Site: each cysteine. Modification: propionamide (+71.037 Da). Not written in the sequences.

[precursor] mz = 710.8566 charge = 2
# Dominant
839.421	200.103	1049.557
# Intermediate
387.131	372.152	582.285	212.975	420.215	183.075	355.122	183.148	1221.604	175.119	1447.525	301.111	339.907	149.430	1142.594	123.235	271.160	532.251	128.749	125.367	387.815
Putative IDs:
#1 AQGDPIPGPQESPK, probability 60%
Precursor neutral mass: 1419.699 Da
Ion assignments:
| m/z | ion |
|---|---|
| 839.421 | y8+ |
| 420.215 | y8++ |
| 1049.557 | y10+ |
| 1221.604 | y12+ |
| 200.103 | b2+ |
| 372.152 | b4+ |
| 582.285 | b6+ |
| 183.075 | b2-NH3+ |
| 355.122 | b4-NH3+ |
| 301.111 | internal QGD |

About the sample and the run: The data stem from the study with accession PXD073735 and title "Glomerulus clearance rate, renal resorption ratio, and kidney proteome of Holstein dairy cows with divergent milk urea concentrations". Sample: Bos taurus. The sample: strain: German Holstein; material: kidney cortex and medulla; medium: total mixed ration, 15% crude protein. The digestion used trypsin. The instrument used was Q Exactive HF.